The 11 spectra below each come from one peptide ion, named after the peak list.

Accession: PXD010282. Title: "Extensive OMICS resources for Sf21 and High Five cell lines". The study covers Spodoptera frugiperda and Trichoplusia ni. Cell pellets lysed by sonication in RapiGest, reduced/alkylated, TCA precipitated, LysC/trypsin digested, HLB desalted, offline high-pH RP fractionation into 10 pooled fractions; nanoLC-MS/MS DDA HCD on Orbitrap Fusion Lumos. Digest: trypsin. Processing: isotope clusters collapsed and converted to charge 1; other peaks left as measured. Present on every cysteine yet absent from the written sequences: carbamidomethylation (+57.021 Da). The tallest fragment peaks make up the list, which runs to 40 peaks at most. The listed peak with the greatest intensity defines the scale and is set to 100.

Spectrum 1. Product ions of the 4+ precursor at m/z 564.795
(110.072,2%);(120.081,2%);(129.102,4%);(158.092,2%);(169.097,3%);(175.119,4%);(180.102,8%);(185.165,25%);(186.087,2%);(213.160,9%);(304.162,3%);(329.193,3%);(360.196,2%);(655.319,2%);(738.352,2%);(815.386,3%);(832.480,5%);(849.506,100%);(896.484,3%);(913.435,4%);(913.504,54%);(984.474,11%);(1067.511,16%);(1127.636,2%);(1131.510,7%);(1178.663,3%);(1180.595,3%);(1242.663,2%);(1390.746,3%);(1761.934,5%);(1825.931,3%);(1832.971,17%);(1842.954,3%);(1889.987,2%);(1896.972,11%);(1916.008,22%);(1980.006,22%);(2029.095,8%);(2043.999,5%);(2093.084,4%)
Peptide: VLM(+15.99)ATNRPDTLDPALM(+15.99)RPGR, 0.90
Labelled peaks:
  158.092 y1-NH3
  175.119 y1
  185.165 a2
  213.160 b2
  329.193 y3
  360.196 b3
  849.506 y8-CH4SO
  896.484 y8-NH3
  913.504 y8
  1178.663 y11-CH4SO
  1242.663 y11
  1390.746 y13-CH4SO
  1761.934 y16-CH4SO
  1825.931 y16
  1832.971 y17-CH4SO
  1896.972 y17
  1980.006 y18-CH4SO
  2043.999 y18
  2093.084 y19-CH4SO

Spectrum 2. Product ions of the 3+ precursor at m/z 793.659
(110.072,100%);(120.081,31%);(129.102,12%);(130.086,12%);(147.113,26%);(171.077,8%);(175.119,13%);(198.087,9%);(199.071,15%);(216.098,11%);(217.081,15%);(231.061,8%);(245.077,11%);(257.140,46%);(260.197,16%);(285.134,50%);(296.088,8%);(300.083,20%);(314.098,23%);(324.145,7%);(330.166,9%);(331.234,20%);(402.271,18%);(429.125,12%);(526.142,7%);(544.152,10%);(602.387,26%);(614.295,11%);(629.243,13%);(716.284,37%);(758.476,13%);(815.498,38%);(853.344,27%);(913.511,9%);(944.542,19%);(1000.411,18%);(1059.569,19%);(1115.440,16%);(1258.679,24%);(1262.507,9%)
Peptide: HFSEIMEDQFDFHSYCMR, 0.99
Labelled peaks:
  110.072 imm(H)
  120.081 imm(F)
  175.119 y1
  199.071 internal SE-H2O
  217.081 internal SE
  245.077 internal ED
  257.140 a2
  285.134 b2
  330.166 internal SEI
  614.295 b5
  716.284 y5
  853.344 y6
  1000.411 y7
  1115.440 y8
  1262.507 y9

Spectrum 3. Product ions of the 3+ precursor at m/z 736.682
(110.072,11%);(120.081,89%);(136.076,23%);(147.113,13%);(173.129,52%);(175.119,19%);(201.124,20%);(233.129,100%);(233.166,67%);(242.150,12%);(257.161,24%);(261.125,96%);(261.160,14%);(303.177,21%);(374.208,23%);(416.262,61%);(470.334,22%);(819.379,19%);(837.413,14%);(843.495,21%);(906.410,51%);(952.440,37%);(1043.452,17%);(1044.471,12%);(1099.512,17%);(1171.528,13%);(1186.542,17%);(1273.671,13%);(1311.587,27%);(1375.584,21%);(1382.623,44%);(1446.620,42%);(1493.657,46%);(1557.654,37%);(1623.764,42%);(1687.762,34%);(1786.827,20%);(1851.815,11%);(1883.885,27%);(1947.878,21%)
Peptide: FLPYLQAGM(+15.99)QHSCQDIGAR, 0.99
Labelled peaks:
  110.072 imm(H)
  120.081 imm(F)
  136.076 imm(Y)
  175.119 y1
  233.129 internal PY-CO
  233.166 a2
  242.150 internal LQ
  261.125 internal PY
  261.160 b2
  303.177 y3
  374.208 internal LPY
  416.262 y4
  819.379 y7
  906.410 y8
  1171.528 y10
  1311.587 y12-CH4SO
  1375.584 y12
  1382.623 y13-CH4SO
  1446.620 y13
  1557.654 y14-NH3
  1623.764 y15-CH4SO
  1687.762 y15
  1786.827 y16-CH4SO
  1883.885 y17-CH4SO
  1947.878 y17

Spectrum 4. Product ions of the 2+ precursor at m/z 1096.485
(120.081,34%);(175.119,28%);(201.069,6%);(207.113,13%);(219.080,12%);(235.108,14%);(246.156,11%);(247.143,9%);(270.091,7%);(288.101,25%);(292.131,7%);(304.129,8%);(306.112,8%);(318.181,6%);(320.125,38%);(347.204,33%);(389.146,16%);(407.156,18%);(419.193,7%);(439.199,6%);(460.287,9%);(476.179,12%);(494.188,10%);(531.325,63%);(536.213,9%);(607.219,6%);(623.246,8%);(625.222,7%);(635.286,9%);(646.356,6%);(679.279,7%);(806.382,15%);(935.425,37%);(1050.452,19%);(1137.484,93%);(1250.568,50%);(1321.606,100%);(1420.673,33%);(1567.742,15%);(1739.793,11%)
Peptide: MSSFGDFVAISDECDAITAR, 0.99
Labelled peaks:
  120.081 imm(F)
  175.119 y1
  201.069 b2-H2O
  207.113 internal SF-CO
  219.080 b2
  235.108 internal SF
  246.156 y2
  247.143 internal FV
  288.101 b3-H2O
  292.131 internal SFG
  306.112 b3
  318.181 internal FVA
  320.125 internal FGD
  347.204 y3
  407.156 internal SFGD
  419.193 internal GDFV
  460.287 y4
  531.325 y5
  607.219 b6-H2O
  646.356 y6
  806.382 y7
  935.425 y8
  1050.452 y9
  1137.484 y10
  1250.568 y11
  1321.606 y12
  1420.673 y13
  1567.742 y14
  1739.793 y16

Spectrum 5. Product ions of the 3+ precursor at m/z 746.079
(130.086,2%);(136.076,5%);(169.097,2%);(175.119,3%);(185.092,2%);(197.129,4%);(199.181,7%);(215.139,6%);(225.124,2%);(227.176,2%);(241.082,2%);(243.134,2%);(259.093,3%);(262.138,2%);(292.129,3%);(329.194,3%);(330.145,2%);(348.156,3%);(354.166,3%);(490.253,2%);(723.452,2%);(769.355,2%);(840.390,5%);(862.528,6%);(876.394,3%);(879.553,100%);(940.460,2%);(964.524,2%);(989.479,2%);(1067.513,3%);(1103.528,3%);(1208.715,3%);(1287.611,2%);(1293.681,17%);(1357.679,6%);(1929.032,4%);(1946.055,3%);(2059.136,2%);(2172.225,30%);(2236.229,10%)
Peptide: IIM(+15.99)ATNRPDTLDPALLRPGR, 0.90
Labelled peaks:
  169.097 internal PA
  175.119 y1
  197.129 internal TL-H2O
  199.181 a2
  215.139 internal TL
  227.176 b2
  329.194 y3
  862.528 y8-NH3
  879.553 y8
  964.524 b9-CH4SO
  1208.715 y11
  1293.681 b12-CH4SO
  1357.679 b12
  1946.055 y18-CH4SO
  2059.136 y19-CH4SO
  2236.229 precursor

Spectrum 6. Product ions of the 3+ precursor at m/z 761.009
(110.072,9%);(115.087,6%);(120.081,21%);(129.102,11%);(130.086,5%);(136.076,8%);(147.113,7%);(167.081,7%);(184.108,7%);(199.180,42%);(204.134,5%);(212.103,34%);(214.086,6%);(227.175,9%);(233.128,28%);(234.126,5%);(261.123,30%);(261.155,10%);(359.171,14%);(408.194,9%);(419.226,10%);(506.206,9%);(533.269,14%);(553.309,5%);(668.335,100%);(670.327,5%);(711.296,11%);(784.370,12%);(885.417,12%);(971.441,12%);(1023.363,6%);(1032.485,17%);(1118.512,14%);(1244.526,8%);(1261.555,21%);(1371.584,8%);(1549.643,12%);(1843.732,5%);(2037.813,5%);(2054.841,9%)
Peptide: IIPNFM(+15.99)CQGGDFTNHNGTGGK, 0.99
Labelled peaks:
  110.072 imm(H)
  120.081 imm(F)
  129.102 y1-H2O
  130.086 y1-NH3
  147.113 y1
  184.108 internal PN-CO
  199.180 a2
  204.134 y2
  212.103 internal PN
  227.175 b2
  261.155 y3
  359.171 internal PNF
  419.226 y5
  506.206 internal PNFM(+15.99)
  533.269 y6
  670.327 y7
  784.370 y8
  885.417 y9
  1032.485 y10
  1244.526 y13-NH3
  1261.555 y13
  1549.643 y15
  1843.732 y17
  2037.813 y19-NH3
  2054.841 y19

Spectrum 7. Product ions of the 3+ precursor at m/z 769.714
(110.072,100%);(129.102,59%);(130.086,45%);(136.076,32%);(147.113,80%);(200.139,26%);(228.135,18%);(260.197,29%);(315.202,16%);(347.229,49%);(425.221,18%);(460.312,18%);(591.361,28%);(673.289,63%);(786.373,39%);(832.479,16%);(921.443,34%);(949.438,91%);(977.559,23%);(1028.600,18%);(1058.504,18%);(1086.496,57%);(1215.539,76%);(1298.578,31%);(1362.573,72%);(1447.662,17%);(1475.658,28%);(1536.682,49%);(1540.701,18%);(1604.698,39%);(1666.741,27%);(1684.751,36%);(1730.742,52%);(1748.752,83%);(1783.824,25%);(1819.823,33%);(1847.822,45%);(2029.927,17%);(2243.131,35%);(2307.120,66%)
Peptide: TREGNDLYHEM(+15.99)IESGVISLK, 0.99
Labelled peaks:
  110.072 imm(H)
  129.102 y1-H2O
  130.086 y1-NH3
  136.076 imm(Y)
  147.113 y1
  260.197 y2
  347.229 y3
  460.312 y4
  673.289 b6
  786.373 b7
  832.479 y8
  921.443 a8
  949.438 b8
  1028.600 y10-CH4SO
  1058.504 a9
  1086.496 b9
  1215.539 b10
  1298.578 b11-CH4SO
  1362.573 b11
  1447.662 a12
  1475.658 b12
  1540.701 b13-CH4SO
  1604.698 b13
  1684.751 b15-CH4SO
  1730.742 b15-H2O
  1748.752 b15
  1783.824 b16-CH4SO
  1819.823 a16
  1847.822 b16
  2029.927 b18-H2O
  2307.120 precursor

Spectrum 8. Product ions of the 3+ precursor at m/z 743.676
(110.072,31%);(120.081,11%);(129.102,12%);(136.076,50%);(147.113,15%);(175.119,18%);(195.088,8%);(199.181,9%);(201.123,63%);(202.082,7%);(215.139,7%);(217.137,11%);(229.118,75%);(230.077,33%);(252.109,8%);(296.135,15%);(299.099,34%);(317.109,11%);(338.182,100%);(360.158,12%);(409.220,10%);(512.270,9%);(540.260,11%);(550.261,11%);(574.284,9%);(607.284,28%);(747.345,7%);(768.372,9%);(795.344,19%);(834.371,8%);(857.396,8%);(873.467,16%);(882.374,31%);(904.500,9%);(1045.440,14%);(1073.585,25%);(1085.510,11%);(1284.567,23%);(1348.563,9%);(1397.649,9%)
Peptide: VEMITGHIGM(+15.99)VYSGMGPDYR, 0.99
Labelled peaks:
  110.072 imm(H)
  136.076 imm(Y)
  175.119 y1
  195.088 internal GH
  201.123 a2
  215.139 internal IT
  229.118 b2
  296.135 internal TGH
  338.182 y2
  360.158 b3
  409.220 internal ITGH
  550.261 y4
  574.284 b5
  607.284 y5
  768.372 b7
  795.344 y7
  882.374 y8
  1045.440 y9
  1085.510 b10
  1284.567 y12-CH4SO
  1348.563 y12
  1397.649 y13-CH4SO

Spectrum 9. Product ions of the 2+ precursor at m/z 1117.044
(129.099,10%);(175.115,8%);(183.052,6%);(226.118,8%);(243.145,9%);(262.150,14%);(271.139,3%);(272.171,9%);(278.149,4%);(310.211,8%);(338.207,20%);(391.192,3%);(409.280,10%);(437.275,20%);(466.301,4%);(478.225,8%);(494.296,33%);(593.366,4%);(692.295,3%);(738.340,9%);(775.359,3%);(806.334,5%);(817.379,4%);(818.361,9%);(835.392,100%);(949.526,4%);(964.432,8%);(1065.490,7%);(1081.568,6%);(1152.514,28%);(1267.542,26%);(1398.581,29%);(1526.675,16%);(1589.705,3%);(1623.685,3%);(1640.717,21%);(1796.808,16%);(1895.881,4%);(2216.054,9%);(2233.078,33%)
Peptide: (-17.03)-QLIVGVNKMDSTEPPYSESR, 0.99
Labelled peaks:
  243.145 internal NK
  262.150 y2
  271.139 internal GVN
  310.211 a3
  338.207 b3
  391.192 y3
  409.280 a4
  437.275 b4
  466.301 a5
  478.225 y4
  494.296 b5
  593.366 b6
  738.340 y6
  817.379 y7-H2O
  818.361 y7-NH3
  835.392 y7
  964.432 y8
  1065.490 y9
  1081.568 b10
  1152.514 y10
  1267.542 y11
  1398.581 y12
  1526.675 y13
  1623.685 y14-NH3
  1640.717 y14
  1796.808 y16
  1895.881 y17
  2233.078 precursor

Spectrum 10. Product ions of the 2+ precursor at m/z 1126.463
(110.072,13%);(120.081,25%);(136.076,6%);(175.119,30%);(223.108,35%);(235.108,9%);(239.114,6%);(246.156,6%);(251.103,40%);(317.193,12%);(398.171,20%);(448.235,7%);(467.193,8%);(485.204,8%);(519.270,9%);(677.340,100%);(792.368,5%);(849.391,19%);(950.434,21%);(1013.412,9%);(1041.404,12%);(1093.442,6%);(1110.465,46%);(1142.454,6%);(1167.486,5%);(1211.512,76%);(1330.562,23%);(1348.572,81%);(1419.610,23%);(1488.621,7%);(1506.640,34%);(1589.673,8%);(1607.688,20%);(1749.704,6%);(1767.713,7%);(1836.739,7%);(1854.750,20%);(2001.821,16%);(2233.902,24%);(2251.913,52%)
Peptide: SYFSCTSAHTCTGDGTAMAAR, 0.99
Labelled peaks:
  110.072 imm(H)
  120.081 imm(F)
  136.076 imm(Y)
  175.119 y1
  223.108 a2
  235.108 internal FS
  239.114 internal HT
  246.156 y2
  251.103 b2
  317.193 y3
  398.171 b3
  448.235 y4
  467.193 b4-H2O
  485.204 b4
  519.270 y5
  677.340 y7
  792.368 y8
  849.391 y9
  950.434 y10
  1013.412 a9
  1041.404 b9
  1093.442 y11-NH3
  1110.465 y11
  1142.454 b10
  1211.512 y12
  1330.562 y13-H2O
  1348.572 y13
  1419.610 y14
  1488.621 y15-H2O
  1506.640 y15
  1589.673 y16-H2O
  1607.688 y16
  1749.704 y17-H2O
  1767.713 y17
  1836.739 y18-H2O
  1854.750 y18
  2001.821 y19
  2251.913 precursor

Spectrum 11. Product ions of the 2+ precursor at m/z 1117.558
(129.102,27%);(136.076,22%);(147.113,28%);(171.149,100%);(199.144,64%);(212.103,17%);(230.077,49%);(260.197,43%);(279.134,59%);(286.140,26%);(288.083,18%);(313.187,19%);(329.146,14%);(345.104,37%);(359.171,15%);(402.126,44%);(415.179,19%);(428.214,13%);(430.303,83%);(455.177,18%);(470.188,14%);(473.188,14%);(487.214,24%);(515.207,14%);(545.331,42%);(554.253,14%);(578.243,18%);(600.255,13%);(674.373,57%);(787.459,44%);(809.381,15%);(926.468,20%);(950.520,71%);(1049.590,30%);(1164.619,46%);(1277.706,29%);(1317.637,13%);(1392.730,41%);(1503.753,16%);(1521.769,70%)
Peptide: VVNDDGIEDLDVYIEDGIIK, 0.99
Labelled peaks:
  129.102 y1-H2O
  136.076 imm(Y)
  147.113 y1
  171.149 a2
  199.144 b2
  230.077 internal ND
  260.197 y2
  286.140 internal DGI
  288.083 internal DDG
  313.187 b3
  329.146 internal VND
  345.104 internal NDD
  402.126 internal NDDG
  428.214 b4
  430.303 y4
  473.188 internal EDLD
  545.331 y5
  674.373 y6
  787.459 y7
  950.520 y8
  1049.590 y9
  1164.619 y10
  1277.706 y11
  1392.730 y12
  1503.753 y13-H2O
  1521.769 y13